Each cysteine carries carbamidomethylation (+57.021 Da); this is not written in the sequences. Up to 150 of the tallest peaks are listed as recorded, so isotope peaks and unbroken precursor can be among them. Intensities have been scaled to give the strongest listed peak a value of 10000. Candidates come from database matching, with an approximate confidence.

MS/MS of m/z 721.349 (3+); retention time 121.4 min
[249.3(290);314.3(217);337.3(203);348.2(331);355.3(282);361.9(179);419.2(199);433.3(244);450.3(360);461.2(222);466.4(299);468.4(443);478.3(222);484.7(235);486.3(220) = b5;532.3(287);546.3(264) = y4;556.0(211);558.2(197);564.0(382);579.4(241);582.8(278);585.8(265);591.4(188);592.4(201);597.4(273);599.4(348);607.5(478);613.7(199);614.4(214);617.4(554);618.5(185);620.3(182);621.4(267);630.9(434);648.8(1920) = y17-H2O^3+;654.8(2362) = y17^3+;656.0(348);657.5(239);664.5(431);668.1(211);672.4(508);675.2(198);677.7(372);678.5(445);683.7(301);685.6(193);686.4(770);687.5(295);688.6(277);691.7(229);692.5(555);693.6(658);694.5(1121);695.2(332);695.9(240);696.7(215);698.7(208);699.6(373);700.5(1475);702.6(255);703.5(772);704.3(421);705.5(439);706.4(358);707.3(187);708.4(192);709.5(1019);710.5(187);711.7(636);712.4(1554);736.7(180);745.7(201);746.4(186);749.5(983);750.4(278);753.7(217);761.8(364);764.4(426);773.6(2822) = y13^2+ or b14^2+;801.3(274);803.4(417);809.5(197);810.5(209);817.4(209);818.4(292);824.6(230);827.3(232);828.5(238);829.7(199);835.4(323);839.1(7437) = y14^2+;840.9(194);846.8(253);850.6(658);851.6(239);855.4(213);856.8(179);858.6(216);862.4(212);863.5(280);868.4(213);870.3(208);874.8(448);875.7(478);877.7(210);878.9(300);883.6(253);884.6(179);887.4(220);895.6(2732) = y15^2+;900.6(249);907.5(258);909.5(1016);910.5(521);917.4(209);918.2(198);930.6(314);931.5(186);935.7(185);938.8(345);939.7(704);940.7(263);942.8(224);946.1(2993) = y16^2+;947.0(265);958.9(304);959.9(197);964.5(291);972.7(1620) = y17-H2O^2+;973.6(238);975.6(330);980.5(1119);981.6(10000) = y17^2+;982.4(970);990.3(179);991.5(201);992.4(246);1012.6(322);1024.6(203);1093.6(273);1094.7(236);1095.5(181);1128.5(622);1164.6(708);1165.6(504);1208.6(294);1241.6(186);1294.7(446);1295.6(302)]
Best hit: SIATLMSDEVFHDVAYHAR (99%)
PTMs: none
Elemental formula: C95H144N26O30S
Monoisotopic mass: 2161.0262 Da
Explained intensity: 40%
Backbone bonds with an ion: 5 of 18
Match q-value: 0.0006
Observed mass: 2161.025 Da
Residues whose order the peaks leave open: S1-I2, M6-A15, Y16-R19

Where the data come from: The sample originates from Magallana gigas. Sample details: material: gill mitochondria; extract: phosphoprotein-enriched mitochondrial proteins. Digest: trypsin. MS/MS fragmentation: CID. Fragment m/z values are accurate only to about 0.5.